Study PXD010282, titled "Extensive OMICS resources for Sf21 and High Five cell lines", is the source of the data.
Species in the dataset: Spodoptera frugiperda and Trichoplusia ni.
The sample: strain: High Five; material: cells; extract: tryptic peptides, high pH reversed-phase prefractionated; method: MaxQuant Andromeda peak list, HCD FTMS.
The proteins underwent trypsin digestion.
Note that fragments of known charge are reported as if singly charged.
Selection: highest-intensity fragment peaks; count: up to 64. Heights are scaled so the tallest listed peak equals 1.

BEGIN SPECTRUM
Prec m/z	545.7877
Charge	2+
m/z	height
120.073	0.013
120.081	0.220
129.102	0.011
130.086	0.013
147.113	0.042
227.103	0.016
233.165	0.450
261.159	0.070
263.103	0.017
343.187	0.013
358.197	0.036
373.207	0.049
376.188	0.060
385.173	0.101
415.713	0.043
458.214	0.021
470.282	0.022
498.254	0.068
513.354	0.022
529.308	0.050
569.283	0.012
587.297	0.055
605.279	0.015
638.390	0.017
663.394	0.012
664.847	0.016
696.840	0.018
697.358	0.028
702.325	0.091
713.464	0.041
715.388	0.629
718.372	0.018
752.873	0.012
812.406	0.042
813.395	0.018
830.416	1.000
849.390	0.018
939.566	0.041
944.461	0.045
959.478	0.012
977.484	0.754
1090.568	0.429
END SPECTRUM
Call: LFDWRPEK
Conf.: near certain
Modifications: none
Monoisotopic mass: 1089.5607 Da
Error: +0.1 ppm
Share of listed intensity explained: 88%
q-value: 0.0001
Stretches of unproven order: P6-E7
Peak annotations:
y6: 830.416
y7: 977.484
y5: 715.388
a2: 233.165
parent: 1090.568
immonium F: 120.081
b2: 261.159
b3: 376.188
y4: 529.308
y3: 373.207
b7: 944.461
y6^2: 415.713
y1: 147.113
y6-H2O: 812.406
y5^2: 358.197
internal DWR: 458.214
b5: 718.372
y6-NH3: 813.395
internal FD: 263.103
internal PE: 227.103
internal FDWR: 605.279
y1-NH3: 130.086
internal WR: 343.187
y7-H2O: 959.478
internal WRPE: 569.283
y1-H2O: 129.102